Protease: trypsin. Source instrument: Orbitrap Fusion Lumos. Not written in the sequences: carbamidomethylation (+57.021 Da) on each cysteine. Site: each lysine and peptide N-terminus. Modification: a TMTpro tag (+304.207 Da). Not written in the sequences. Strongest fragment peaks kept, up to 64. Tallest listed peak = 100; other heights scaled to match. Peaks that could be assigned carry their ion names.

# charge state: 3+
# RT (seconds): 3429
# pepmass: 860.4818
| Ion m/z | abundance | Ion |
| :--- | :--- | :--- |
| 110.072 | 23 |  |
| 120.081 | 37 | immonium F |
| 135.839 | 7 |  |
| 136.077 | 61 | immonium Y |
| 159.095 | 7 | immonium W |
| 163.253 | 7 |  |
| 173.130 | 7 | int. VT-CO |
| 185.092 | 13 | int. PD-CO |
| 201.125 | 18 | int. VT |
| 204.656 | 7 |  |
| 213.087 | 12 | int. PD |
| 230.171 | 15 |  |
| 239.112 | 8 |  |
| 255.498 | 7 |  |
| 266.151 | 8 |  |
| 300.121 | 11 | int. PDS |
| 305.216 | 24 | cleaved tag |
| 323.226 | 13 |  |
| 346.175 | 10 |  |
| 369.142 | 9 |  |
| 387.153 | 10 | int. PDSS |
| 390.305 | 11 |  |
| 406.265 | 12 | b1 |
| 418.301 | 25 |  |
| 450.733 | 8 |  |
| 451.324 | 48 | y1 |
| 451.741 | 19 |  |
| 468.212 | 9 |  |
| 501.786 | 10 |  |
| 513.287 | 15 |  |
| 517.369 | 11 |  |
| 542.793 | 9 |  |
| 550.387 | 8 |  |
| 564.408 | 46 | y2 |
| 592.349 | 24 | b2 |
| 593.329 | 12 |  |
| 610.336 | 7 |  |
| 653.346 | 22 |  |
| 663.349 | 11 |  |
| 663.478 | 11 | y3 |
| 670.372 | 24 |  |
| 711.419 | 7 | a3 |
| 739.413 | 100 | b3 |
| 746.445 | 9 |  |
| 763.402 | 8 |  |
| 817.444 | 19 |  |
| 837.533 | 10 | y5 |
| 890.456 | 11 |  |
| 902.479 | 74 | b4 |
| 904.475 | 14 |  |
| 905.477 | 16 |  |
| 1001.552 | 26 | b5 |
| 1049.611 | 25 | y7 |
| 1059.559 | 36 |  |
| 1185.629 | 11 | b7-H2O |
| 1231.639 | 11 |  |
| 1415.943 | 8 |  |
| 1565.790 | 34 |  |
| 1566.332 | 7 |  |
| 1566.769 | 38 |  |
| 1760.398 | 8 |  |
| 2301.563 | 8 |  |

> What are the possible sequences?
TWFYVTTVEVPDSSVLK (99%)
Probable second peptide in the scan: WGDIEFPPPFGR (2+), giving b3 663.349, y6 670.372, y7 817.444, b5 905.477